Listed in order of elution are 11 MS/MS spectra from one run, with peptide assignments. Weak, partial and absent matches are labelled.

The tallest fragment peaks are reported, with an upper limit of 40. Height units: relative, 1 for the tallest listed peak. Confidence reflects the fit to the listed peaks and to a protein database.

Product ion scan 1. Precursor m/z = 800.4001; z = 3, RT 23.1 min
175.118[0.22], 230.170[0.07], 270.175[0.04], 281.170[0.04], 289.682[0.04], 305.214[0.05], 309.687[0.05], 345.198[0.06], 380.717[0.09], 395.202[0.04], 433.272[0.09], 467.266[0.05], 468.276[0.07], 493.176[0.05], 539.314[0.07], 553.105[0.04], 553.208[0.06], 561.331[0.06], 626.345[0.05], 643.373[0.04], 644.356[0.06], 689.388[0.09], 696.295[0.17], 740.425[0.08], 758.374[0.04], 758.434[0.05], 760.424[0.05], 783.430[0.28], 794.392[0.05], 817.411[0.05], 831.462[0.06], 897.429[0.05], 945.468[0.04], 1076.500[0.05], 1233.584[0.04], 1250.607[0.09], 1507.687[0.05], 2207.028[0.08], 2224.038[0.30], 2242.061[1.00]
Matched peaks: 175.118 = y1; 309.687 = y5(2+); 1250.607 = y11; 433.272 = b1; 561.331 = b2; 689.388 = b3; 760.424 = b4; 831.462 = b5; 817.411 = y7-NH3; 945.468 = y8-NH3; 1233.584 = y11-NH3; 2207.028 = b18-NH3; 794.392 = prec-NH3(3+); 305.214 = whole tag
Top hit: [TMTpro]-QQQAATSESSNQSETSVRR with an M+1 precursor, probability 90%

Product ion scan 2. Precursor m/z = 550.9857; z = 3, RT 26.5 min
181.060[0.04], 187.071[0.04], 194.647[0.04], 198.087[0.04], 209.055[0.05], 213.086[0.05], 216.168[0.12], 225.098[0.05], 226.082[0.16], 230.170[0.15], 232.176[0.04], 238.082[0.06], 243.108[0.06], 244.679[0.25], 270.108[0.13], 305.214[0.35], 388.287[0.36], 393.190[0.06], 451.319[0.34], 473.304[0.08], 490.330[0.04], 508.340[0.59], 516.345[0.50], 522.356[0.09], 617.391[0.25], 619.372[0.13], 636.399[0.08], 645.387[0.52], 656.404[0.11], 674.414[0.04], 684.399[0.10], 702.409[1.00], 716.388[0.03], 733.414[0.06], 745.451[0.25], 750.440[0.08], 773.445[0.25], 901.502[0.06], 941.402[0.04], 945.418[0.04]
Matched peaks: 451.319 = y1; 508.340 = y2; 636.399 = y3; 750.440 = y4; 490.330 = b2; 619.372 = b3; 773.445 = b5; 901.502 = b6; 733.414 = y4-NH3; 473.304 = b2-NH3; 745.451 = a5; 305.214 = whole tag
Top hit: K[TMTpro]GEGPQNQGK[TMTpro], probability 70%; or [TMTpro]-KGEGPQNQGK[TMTpro], probability 25%
The peaks do not settle the modification site.

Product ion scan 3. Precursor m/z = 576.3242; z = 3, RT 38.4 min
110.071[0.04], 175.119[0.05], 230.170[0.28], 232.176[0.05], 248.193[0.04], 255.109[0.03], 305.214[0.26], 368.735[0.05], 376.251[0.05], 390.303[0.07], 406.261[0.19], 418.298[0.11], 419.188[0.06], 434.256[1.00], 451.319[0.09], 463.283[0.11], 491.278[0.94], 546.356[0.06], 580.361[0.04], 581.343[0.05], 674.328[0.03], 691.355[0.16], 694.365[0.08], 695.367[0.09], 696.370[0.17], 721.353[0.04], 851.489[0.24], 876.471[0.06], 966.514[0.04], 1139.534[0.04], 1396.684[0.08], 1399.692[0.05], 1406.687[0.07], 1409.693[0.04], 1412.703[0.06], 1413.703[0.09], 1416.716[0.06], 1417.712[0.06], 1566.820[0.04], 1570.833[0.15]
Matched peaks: 451.319 = y1; 580.361 = y2; 368.735 = y3(2+); 851.489 = y4; 966.514 = y5; 418.298 = b1; 546.356 = b2; 876.471 = b5; 390.303 = a1; 305.214 = whole tag
Top hit: [TMTpro]-IQSQN[Deamidated]DREK[TMTpro], probability 90%

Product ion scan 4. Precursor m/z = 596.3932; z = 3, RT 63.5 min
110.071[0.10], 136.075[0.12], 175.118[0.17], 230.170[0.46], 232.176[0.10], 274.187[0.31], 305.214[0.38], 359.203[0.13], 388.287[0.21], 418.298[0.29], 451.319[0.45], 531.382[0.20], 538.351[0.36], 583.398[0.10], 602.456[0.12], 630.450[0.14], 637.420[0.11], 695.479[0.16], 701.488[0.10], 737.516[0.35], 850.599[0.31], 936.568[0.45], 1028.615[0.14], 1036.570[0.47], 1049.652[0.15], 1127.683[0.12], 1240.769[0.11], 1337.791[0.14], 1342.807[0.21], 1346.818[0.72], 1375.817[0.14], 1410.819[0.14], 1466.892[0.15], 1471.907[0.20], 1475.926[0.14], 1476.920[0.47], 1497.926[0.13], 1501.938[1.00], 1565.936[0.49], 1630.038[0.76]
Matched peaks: 451.319 = y1; 538.351 = y2; 637.420 = y3; 936.568 = y6; 1049.652 = y7; 737.516 = b1; 850.599 = b2; 305.214 = whole tag
Top hit: [TMTpro]-K[TMTpro]LPTTVSK[TMTpro] with an M+1 precursor, probability 99%

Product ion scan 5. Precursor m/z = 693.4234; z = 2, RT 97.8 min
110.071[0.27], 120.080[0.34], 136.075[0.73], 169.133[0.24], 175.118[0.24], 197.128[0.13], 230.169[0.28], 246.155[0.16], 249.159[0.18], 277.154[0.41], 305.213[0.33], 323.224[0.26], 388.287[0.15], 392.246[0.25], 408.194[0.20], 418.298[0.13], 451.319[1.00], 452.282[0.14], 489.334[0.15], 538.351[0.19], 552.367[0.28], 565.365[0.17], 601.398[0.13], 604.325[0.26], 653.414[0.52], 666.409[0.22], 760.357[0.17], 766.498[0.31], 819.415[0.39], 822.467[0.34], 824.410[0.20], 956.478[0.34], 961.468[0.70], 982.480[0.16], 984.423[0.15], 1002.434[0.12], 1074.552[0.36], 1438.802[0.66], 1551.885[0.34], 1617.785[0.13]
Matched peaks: 451.319 = y1; 552.367 = y2; 653.414 = y3; 766.498 = y4; 277.154 = b2; 408.194 = b3; 249.159 = a2; 136.075 = immonium Y; 305.213 = whole tag
Top hit: LYMVLITTK[TMTpro], probability 99%

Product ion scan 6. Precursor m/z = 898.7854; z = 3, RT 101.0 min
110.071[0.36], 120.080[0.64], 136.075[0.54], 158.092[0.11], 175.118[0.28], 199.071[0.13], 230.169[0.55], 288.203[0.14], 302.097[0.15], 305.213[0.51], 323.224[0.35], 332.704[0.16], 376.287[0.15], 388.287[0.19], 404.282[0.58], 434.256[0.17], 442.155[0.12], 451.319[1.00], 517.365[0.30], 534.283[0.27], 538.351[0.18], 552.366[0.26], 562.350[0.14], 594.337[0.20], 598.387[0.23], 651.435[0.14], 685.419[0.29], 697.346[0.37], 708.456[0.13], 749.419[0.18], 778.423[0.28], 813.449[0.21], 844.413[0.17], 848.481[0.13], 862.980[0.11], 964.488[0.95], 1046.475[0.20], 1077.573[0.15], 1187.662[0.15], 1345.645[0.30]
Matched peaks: 451.319 = y1; 598.387 = y2; 685.419 = y3; 848.481 = y4; 404.282 = b1; 562.350 = b3; 778.423 = b5; 964.488 = b7; 1077.573 = b8; 376.287 = a1; 302.097 = internal DAD; 120.080 = immonium F; 136.075 = immonium Y; 305.213 = whole tag
Top hit: [TMTpro]-VSATDADIGTNGEFYYSFK[TMTpro] with an M+1 precursor, probability 90%

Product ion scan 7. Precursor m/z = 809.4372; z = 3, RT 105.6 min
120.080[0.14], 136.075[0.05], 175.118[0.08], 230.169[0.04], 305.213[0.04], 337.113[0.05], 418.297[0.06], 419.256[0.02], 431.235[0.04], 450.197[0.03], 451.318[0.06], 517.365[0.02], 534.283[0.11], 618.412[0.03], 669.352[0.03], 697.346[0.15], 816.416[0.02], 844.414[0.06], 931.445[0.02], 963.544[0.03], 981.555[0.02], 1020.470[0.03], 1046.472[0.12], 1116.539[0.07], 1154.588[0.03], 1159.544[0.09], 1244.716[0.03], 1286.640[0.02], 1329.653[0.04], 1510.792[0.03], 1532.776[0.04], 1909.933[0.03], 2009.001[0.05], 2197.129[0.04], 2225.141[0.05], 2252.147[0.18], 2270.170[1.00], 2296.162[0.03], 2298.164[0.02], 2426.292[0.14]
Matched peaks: 175.118 = y1; 431.235 = y3; 1154.588 = y10; 1510.792 = y14; 1909.933 = y17; 2009.001 = y18; 418.297 = b1; 517.365 = b2; 618.412 = b3; 2426.292 = prec; 120.080 = immonium F; 305.213 = whole tag
Top hit: [TMTpro]-LVTFESVAVPLQQGAEQQR with a sodium ion in place of a proton (+21.982 Da); the site is not settled, probability 40%; or anything else, probability 60%

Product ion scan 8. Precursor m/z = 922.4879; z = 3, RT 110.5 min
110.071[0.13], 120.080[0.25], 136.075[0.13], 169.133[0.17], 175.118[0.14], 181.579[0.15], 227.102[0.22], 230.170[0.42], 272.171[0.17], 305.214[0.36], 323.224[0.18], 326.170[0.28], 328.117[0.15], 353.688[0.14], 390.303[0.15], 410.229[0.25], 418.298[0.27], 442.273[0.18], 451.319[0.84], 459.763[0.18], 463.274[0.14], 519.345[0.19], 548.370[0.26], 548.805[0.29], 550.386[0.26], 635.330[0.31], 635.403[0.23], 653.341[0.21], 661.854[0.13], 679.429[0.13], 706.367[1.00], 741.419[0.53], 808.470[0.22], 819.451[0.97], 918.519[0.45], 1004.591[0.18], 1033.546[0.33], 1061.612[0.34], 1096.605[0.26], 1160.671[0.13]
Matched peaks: 175.118 = y1; 418.298 = b1; 463.274 = b6(2+); 390.303 = a1; 110.071 = immonium H; 305.214 = whole tag
Top hit: [TMTpro]-IGELHAC[Carbamidomethyl]IEASHQEQRQVQAR with an M+1 precursor, probability 55%; or anything else, probability 45%

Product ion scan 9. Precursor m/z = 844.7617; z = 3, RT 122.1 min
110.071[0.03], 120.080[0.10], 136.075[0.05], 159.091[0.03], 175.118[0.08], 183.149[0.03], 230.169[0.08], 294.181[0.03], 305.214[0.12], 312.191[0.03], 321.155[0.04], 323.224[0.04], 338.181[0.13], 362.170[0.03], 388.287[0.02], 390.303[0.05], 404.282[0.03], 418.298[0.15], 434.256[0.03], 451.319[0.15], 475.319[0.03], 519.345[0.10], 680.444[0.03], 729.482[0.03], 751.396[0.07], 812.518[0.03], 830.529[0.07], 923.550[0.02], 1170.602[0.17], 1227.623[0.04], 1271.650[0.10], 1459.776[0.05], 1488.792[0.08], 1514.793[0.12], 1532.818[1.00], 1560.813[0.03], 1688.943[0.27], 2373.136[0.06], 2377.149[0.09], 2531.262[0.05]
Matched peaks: 451.319 = y1; 1459.776 = y9; 434.256 = b1; 120.080 = immonium F; 136.075 = immonium Y; 159.091 = immonium W; 305.214 = whole tag
Top hit: [TMTpro]-ENTFYNWLEGLC[Carbamidomethyl]VEK[TMTpro] plus a sodium ion in place of a proton (+21.982 Da), site not determined, probability 35%; or anything else, probability 65%

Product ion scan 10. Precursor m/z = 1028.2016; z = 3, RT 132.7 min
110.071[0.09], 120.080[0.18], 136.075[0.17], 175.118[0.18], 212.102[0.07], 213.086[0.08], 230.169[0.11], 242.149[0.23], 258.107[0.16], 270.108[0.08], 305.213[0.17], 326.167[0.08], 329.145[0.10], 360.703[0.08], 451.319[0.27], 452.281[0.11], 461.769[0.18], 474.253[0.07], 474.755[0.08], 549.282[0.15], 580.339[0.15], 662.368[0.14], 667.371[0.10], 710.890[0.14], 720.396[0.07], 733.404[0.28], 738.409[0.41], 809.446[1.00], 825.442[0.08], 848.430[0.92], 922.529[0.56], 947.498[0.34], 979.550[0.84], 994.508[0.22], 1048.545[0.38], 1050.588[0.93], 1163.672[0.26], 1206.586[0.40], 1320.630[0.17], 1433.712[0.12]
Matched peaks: 175.118 = y1; 994.508 = y8; 1206.586 = y10; 1320.630 = y11; 1433.712 = y12; 549.282 = b2; 662.368 = b3; 733.404 = b4; 848.430 = b5; 947.498 = b6; 1048.545 = b7; 120.080 = immonium F; 305.213 = whole tag
Top hit: [TMTpro]-DELADVTC[Carbamidomethyl]TLLLLNPDFTTAWNVR with an M+1 precursor, probability 90%

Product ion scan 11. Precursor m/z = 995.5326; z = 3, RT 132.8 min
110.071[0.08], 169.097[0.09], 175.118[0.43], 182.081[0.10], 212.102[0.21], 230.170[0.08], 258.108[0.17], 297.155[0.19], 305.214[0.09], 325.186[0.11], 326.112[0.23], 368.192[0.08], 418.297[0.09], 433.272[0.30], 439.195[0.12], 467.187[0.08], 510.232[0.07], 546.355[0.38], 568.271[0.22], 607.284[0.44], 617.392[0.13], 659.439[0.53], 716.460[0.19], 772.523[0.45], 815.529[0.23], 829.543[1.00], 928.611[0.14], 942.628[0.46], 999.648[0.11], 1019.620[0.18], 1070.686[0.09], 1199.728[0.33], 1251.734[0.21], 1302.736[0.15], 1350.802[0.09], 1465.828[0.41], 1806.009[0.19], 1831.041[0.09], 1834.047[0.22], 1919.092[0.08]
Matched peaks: 182.081 = y1; 433.272 = b1; 546.355 = b2; 659.439 = b3; 772.523 = b4; 829.543 = b5; 942.628 = b6; 1070.686 = b7; 1199.728 = b8; 169.097 = internal PA; 212.102 = internal PN; 258.108 = internal QE; 297.155 = internal PAQ; 325.186 = internal PNI; 368.192 = internal PAQA; 568.271 = internal PNIQD; 305.214 = whole tag
Top hit: [TMTpro]-QILLGIQELLNEPNIQDPAQAEAY, probability 90%

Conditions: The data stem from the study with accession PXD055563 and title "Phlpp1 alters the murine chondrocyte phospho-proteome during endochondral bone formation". The sample under study is from Mus musculus. Recorded for this sample: material: chondrocytes; extract: total protein (unenriched); fraction: 11. The digestion used trypsin. Acquired on Orbitrap Fusion Lumos.